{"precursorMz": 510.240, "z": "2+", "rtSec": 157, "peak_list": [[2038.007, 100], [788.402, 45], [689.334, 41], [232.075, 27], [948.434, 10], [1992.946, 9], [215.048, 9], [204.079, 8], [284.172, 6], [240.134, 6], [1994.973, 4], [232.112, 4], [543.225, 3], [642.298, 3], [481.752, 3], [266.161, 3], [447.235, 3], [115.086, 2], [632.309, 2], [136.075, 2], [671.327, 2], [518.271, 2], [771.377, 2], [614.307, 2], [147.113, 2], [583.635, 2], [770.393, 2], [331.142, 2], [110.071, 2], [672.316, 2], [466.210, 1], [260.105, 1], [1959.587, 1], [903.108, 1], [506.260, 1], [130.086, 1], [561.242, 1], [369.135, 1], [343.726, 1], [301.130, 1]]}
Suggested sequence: AC[Carbamidomethyl]VGNAYHK (0.99)
Mods: carbamidomethylation on C2 | Molecular formula: C43H66N14O13S | Matched intensity: 52% | Precursor neutral mass: 1018.465 Da | Residues the ladder does not order: none
Peak assignments: 110.071 [Imm-H], 130.086 [y1-17], 136.075 [Imm-Y], 147.113 [y1], 204.079 [a2], 232.075 [b2], 232.112 [int(C[Carbamidomethyl]V-28)], 260.105 [int(C[Carbamidomethyl]V)], 266.161 [y2-18], 284.172 [y2], 301.130 [int(YH)], 331.142 [b3], 447.235 [y3], 466.210 [y8-17^2], 518.271 [y4], 632.309 [y5], 672.316 [y6-17], 689.334 [y6], 771.377 [y7-17], 788.402 [y7], 948.434 [y8]

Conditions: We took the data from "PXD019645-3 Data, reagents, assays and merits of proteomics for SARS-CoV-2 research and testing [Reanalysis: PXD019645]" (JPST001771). The sample: material: cells. Proteolysis was carried out with trypsin. The data come from Orbitrap Fusion Lumos.